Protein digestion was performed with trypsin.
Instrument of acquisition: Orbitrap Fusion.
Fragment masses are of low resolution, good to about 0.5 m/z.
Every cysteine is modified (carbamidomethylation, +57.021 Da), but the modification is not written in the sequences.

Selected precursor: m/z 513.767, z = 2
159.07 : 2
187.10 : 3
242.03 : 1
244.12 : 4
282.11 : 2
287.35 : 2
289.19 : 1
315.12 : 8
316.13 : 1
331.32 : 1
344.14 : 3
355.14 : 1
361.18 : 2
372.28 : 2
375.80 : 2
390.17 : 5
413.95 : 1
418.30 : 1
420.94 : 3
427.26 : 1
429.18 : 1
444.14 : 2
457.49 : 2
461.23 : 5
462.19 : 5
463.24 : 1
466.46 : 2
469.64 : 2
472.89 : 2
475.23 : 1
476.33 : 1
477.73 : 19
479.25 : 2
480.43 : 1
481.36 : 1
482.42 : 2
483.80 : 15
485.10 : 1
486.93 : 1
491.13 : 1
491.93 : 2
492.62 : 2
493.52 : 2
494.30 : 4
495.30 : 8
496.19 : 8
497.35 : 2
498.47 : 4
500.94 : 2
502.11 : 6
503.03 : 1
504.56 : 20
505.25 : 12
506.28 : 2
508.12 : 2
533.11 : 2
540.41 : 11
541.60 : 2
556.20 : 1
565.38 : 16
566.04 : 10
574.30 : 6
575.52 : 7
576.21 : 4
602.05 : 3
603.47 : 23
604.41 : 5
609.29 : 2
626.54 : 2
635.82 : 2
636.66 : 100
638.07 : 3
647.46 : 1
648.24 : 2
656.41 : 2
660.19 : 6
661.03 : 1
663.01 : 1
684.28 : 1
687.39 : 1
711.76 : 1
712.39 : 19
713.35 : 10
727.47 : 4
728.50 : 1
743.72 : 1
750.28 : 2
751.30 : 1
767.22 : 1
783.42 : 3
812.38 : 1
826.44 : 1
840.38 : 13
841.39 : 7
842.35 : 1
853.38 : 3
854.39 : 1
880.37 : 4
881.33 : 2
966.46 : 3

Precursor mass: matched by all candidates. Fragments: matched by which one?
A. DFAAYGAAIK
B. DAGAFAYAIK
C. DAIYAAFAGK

Choose B, DAGAFAYAIK.

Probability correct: 99%
Fragment matches:
187.10 b2
244.12 b3
315.12 b4
462.19 b5
463.24 b5 isotope
494.30 y4
504.56 parent-H2O^2+
565.38 y5
712.39 y6
713.35 y6 isotope
783.42 y7
840.38 y8
841.39 y8 isotope
880.37 b9
881.33 b9 isotope